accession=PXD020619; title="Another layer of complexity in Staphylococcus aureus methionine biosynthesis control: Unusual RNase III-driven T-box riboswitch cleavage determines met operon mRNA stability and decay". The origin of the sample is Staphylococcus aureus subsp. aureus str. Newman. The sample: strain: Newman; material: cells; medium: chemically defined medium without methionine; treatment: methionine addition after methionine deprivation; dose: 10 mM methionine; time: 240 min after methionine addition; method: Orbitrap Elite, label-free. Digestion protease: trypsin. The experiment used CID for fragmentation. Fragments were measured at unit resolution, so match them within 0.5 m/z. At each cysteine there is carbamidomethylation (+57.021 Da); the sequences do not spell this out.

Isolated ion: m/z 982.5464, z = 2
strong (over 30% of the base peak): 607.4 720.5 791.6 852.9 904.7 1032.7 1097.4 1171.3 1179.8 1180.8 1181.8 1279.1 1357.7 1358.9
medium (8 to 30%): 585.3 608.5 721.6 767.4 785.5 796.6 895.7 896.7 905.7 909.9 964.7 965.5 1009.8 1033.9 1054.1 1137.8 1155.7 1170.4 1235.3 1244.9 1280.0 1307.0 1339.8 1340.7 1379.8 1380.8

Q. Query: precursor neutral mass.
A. 1963.078 Da = 2 × (m/z − 1.00728).

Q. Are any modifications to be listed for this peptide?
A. Yes. Mods: cyclisation to pyroglutamate on the N-terminus.

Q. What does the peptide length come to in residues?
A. 17 residues in total.

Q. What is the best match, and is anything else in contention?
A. (pyro)-QKDTETVFQLALPHLIK
Confidence: 99%
Runners-up: none

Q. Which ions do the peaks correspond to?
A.
607.4  y5
720.5  y6
791.6  y7
904.7  y8
1032.7  y9
1179.8  y10
1379.8  y12
585.3  b5
785.5  b7
1357.7  b12
767.4  b7-18
1155.7  b10-18
1339.8  b12-18
796.6  b14^2 or y14-18^2
608.5  y5 isotope
721.6  y6 isotope
905.7  y8 isotope
1033.9  y9 isotope
1180.8  y10 isotope
1358.9  b12 isotope
1380.8  y12 isotope

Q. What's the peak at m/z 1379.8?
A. m/z 1379.8 = y12; the last 12 residues (TVFQLALPHLIK), charge 1+.

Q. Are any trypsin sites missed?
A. It contains 1, located after K2.

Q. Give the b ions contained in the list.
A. b5, b7 and b12.